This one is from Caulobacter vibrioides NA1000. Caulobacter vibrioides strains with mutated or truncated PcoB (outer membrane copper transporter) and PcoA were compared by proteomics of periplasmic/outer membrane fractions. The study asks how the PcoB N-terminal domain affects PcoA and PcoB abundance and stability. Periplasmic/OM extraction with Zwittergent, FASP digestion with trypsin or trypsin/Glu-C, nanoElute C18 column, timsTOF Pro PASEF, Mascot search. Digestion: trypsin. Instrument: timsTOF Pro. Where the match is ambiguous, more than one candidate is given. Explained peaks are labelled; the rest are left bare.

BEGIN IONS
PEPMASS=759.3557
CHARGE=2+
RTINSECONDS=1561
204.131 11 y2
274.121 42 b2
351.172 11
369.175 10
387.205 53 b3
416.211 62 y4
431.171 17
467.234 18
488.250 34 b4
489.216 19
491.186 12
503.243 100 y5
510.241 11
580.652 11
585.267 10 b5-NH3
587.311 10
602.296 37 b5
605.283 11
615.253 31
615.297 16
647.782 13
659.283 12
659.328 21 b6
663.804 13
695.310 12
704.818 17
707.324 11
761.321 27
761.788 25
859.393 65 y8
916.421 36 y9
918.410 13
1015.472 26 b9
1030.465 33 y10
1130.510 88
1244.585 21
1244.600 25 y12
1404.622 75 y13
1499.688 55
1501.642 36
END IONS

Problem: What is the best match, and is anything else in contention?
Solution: IC(cam)ITNGPC(cam)VSPDGK
Chance of being right: 99%
Also possible: -

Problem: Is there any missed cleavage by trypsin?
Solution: None.

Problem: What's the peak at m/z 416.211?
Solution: m/z: 416.211 | Ion: y4 | Description: the last 4 residues (PDGK), charge 1+

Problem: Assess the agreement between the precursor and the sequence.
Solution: Calc. m/z 759.3580, error -3.0 ppm.